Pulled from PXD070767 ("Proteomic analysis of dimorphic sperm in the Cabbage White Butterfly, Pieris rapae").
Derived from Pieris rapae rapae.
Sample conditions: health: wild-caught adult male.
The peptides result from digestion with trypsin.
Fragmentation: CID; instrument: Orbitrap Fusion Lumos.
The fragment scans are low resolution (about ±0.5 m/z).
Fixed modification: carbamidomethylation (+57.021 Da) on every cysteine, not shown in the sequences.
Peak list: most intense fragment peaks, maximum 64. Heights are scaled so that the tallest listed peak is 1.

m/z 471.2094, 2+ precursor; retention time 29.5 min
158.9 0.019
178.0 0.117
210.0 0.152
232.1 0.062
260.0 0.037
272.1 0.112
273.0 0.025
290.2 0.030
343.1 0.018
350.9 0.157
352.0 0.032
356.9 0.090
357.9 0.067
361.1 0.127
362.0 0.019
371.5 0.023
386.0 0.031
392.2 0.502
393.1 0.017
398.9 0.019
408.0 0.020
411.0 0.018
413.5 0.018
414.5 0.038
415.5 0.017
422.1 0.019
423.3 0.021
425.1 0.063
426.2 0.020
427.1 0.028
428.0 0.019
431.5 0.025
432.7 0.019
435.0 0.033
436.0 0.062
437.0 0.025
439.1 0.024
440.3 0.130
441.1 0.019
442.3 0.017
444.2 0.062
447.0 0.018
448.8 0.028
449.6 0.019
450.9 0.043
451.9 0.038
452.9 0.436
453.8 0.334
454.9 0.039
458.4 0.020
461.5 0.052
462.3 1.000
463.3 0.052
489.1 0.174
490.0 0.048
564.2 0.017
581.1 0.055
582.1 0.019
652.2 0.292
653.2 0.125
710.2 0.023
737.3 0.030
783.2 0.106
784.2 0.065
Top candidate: GTMYQEGR
Confidence in the match: 99%
Modified residues: none | Molecular formula: C38H60N12O14S | Theoretical neutral mass: 940.4073 Da | Cleavages seen: 5 of 7 | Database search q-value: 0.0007 | Order not shown by the fragments: G1-T2, G7-R8
Fragment ions: precursor-H2O++ (462.3), y6++ (392.2), b4 (452.9), y5 (652.2), y4 (489.1), y3 (361.1), y5 13C (653.2), b3-H2O (272.1), y6 (783.2), y6 13C (784.2), a4 (425.1), y2 (232.1), b5 (581.1), y4 13C (490.0), b4-H2O (435.0), b3 (290.2), b6 (710.2), b5 13C (582.1), y3 13C (362.0)